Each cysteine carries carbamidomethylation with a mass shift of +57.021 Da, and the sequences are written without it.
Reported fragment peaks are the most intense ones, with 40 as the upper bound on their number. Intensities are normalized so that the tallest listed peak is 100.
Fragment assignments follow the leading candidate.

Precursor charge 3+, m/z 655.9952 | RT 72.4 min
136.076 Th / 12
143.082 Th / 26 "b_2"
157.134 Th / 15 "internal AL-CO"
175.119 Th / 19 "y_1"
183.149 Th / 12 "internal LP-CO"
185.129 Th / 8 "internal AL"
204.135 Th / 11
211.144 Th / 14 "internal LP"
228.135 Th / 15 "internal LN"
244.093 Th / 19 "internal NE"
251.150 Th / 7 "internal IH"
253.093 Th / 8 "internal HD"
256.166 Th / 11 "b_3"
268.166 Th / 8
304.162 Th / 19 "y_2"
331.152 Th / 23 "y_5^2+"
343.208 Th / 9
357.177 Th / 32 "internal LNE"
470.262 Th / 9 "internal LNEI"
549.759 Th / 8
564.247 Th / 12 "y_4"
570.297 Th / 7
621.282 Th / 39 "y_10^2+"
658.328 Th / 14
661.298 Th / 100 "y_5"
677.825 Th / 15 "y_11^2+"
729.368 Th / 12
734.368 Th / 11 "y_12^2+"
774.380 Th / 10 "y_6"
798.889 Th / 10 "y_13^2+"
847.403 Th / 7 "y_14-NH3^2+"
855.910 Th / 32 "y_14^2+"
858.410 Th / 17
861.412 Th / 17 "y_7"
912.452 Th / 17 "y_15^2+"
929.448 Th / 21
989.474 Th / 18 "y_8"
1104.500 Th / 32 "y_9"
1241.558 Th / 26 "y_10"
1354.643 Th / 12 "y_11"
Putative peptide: AALNEIIHDQSLPMEER (99%)
Mods: none; Molecular formula: C83H136N24O29S; Error: +0.6 ppm; Explained intensity: 83%; Cleavages seen: 14 of 16; Taxon: Paracoccus denitrificans; Precursor neutral mass: 1964.964 Da; Order not shown by the fragments: M14-E15

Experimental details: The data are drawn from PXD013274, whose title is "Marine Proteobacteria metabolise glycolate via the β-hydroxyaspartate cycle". Taxonomy: Paracoccus denitrificans PD1222. Mid-exponential cells in minimal medium with succinate or glycolate; SDS lysis with heat and sonication, TCEP reduction, iodoacetamide alkylation, SP3 cleanup, trypsin digestion, C18 desalting; LC-MS/MS on Q Exactive. Experimental condition: strain: PD1222; material: cells; time: mid-exponential phase; extract: SDS lysate, tryptic peptides (SP3). The proteins underwent trypsin digestion. Acquisition was done on Q Exactive.